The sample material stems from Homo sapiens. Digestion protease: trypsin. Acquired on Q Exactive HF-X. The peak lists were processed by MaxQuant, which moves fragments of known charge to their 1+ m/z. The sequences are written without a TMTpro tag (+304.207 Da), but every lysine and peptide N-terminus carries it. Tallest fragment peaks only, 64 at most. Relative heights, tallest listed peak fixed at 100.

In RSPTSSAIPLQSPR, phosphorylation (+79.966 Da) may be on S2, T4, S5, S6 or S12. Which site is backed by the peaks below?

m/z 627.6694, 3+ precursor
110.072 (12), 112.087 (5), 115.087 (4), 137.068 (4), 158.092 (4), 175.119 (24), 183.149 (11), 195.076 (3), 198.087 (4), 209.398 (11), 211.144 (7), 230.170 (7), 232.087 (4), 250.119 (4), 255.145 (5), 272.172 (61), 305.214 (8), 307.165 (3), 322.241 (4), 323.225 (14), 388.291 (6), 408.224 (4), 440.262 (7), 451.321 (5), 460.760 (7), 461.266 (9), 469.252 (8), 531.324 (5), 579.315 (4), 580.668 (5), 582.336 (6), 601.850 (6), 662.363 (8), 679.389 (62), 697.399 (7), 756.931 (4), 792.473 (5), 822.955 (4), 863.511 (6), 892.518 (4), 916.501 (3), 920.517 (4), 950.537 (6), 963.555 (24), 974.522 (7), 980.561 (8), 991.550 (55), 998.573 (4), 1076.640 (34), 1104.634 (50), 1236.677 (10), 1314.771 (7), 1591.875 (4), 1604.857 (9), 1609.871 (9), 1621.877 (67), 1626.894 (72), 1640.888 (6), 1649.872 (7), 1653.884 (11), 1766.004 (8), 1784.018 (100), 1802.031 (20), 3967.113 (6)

Putting the modification on S12 matches b7 at 991.550, b8 at 1104.634 and b10 at 1314.771; putting it on S6 does not. The observation of b7 at 991.550, b8 at 1104.634 and b10 at 1314.771 is consistent with S12 and inconsistent with S5. Agreement with b7 at 991.550, b8 at 1104.634 and b10 at 1314.771 is found for S12 but not for T4. The modified site is S12, giving RSPTSSAIPLQS[+79.9663]PR.

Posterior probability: 99%
Peak labels:
112.087,imm(R-NH3)
158.092,y1-NH3
175.119,y1
255.145,y2-NH3
272.172,y2
305.214,intact tag
460.760,b6++
469.252,y4-H3PO4
531.324,b2-NH3
582.336,y5-H3PO4
679.389,y6-H3PO4
792.473,y7-H3PO4
863.511,y8-H3PO4
892.518,a6
920.517,b6
950.537,y9-H3PO4
963.555,a7
974.522,b7-NH3
991.550,b7
1076.640,a8
1104.634,b8
1314.771,b10